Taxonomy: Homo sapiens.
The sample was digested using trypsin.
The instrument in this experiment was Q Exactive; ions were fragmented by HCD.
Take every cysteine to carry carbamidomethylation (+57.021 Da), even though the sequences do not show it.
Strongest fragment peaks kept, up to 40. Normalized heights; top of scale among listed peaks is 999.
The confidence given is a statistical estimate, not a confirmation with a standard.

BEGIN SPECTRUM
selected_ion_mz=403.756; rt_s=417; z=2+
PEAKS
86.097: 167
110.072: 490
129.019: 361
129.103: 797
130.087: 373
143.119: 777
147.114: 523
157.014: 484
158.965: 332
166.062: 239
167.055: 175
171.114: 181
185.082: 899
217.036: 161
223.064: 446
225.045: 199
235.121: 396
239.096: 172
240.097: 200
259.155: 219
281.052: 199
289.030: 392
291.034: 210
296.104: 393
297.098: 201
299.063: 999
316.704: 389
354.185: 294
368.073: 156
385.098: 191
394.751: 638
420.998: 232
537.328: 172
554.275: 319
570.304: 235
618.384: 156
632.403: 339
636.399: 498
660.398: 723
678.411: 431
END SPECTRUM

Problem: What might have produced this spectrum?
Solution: GLVRPHK [fairly confident]

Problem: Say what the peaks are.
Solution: {"86.097": "immonium L/I", "110.072": "immonium H", "129.103": "y1-H2O", "130.087": "y1-NH3", "143.119": "a2", "147.114": "y1", "171.114": "b2", "394.751": "precursor-H2O++", "537.328": "y4", "632.403": "a6", "636.399": "y5", "660.398": "b6"}

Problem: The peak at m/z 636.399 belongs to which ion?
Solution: What appears at m/z 636.399 is y5, namely the last 5 residues (VRPHK), charge 1+.

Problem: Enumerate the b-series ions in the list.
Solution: b2 and b6.

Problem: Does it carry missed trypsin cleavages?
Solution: No site was missed.